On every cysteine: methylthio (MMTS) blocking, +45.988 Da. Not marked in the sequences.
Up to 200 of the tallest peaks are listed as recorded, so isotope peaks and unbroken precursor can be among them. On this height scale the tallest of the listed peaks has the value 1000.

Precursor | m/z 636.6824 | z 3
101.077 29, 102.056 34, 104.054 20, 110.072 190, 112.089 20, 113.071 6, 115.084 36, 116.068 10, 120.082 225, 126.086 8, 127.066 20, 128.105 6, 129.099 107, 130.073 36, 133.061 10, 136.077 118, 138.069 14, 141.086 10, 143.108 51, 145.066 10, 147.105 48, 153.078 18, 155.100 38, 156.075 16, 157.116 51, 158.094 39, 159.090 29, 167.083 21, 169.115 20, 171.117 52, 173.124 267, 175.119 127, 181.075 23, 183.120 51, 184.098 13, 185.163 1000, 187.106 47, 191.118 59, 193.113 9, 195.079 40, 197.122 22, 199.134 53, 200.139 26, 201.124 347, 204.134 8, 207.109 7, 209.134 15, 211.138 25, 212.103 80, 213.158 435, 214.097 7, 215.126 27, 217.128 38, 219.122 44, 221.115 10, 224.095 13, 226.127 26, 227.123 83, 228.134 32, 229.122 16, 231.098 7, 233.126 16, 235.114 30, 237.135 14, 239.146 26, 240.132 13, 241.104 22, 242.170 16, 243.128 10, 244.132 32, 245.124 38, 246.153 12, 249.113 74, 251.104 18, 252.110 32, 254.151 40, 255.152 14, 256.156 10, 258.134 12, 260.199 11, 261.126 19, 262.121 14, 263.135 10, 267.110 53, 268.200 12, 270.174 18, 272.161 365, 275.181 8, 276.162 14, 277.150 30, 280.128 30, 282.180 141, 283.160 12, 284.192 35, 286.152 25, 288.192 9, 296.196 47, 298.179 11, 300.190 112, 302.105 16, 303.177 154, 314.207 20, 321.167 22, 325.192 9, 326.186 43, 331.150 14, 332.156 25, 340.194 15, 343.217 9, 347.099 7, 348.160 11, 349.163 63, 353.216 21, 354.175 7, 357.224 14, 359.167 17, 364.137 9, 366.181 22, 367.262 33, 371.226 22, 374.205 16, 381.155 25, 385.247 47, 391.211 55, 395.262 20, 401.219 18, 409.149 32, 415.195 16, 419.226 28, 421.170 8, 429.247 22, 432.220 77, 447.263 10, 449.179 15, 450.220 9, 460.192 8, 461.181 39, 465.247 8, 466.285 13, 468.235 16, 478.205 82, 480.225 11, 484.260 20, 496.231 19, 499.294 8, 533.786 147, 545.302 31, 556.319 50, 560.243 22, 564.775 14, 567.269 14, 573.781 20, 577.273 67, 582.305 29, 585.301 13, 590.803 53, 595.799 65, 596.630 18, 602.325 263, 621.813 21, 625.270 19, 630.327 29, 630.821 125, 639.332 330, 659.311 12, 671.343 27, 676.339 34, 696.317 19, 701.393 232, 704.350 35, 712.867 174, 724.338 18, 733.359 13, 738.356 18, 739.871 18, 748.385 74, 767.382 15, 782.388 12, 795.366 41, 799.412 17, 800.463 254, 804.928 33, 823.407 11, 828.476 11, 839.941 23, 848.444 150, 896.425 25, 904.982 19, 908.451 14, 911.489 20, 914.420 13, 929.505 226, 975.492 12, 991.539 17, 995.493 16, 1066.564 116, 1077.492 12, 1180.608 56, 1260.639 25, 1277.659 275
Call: VLSLAFPNHEVVGIEGAR (0.99)
Elemental formula: C86H138N24O25 | Calculated monoisotopic mass: 1907.0265 Da | Cleavages seen: 17 of 17 | Neutral mass: 1907.025 Da
Labelled peaks: y1 at 175.119, y2 at 246.153, y3 at 303.177, y4 at 432.220, y5 at 545.302, y6 at 602.325, y7 at 701.393, y8 at 800.463, y9 at 929.505, y10 at 1066.564, y10(2+) at 533.786, y11 at 1180.608, y11(2+) at 590.803, y12 at 1277.659, y12(2+) at 639.332, y13(2+) at 712.867, y14(2+) at 748.385, y15(2+) at 804.928, y16(2+) at 848.444, y17(2+) at 904.982, b2 at 213.158, b3 at 300.190, y1-17 at 158.094, y3-17 at 286.152, y4-17 at 415.195, y6-17 at 585.301, y9-18 at 911.489, y12-17 at 1260.639, y12-18(2+) at 630.327, y12-17(2+) at 630.821, y13-17(2+) at 704.350, y14-17(2+) at 739.871, b3-18 at 282.180, b4-18 at 395.262, a2 at 185.163, internal LS at 201.124, internal PN at 212.103, internal NH at 252.110, internal SLA-18 at 254.151, internal HE at 267.110, internal SLA at 272.161, internal LSL-18 at 296.196, internal LSL at 314.207, internal PNH at 349.163, internal LSLA at 385.247, internal SLAF at 419.226, internal LAFP at 429.247, internal HEVV at 465.247, internal PNHE at 478.205, internal FPNH at 496.231, internal PNHEV at 577.273, internal PNHEVV at 676.339, imm(E) at 102.056, imm(H) at 110.072, imm(F) at 120.082, internal SLA-18 13C at 255.152

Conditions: Origin (species): Solanum tuberosum. Recorded for this sample: material: tuber tissue. Protease for the digest: trypsin. Acquired on Q Exactive.